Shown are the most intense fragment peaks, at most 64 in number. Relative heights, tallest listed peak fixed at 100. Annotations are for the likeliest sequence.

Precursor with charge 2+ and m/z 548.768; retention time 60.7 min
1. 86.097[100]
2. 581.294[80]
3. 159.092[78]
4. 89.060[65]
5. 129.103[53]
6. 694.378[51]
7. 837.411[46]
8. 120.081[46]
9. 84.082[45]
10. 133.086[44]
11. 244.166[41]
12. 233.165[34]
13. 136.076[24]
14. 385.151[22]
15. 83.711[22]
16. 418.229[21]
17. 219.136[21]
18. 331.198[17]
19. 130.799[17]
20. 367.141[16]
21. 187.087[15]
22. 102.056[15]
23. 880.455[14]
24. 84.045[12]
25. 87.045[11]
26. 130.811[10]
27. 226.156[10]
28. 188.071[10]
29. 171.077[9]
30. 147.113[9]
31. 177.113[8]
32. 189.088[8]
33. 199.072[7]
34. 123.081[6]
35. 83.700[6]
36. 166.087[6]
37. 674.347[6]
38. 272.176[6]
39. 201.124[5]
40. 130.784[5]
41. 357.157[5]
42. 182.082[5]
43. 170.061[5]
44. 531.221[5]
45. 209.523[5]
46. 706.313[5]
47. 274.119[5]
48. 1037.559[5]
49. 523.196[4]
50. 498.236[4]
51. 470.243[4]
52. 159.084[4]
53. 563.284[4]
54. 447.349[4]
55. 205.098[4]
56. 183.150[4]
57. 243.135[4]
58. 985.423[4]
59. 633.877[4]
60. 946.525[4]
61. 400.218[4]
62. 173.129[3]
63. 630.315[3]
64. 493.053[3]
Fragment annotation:
- 84.05: immonium E-H2O
- 84.08: immonium K-NH3
- 86.10: immonium L/I
- 102.06: a1
- 129.10: y1-H2O
- 136.08: immonium Y
- 147.11: y1
- 159.09: immonium W
- 189.09: a2
- 199.07: b2-H2O
- 226.16: y2-H2O
- 244.17: y2
- 274.12: SW internal
- 331.20: y3
- 385.15: b3-H2O
- 400.22: y4-H2O
- 418.23: y4
- 498.24: b4-H2O
- 563.28: y5-H2O
- 581.29: y5
- 694.38: y6
- 880.46: y7
ID: ESWLYSSPK (confident)
Modifications: none; Elemental formula: C51H73N11O16; Calculated mass: 1095.5237 Da; Explained intensity: 56%; Bonds covered: 7 of 8; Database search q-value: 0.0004; Observed mass: 1095.521 Da; Residues the ladder does not order: E1-S2

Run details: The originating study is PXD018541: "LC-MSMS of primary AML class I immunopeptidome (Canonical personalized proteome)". This sample is of Homo sapiens origin. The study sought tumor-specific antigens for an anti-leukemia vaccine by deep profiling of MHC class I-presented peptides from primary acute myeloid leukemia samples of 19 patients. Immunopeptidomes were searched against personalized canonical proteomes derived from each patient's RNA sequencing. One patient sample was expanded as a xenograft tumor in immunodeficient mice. Sample details: material: leukemic blasts; clinical group: acute myeloid leukemia; extract: MHC class I peptides. Which protease was used? None; the peptides were measured undigested. Spectrometer: Q Exactive HF.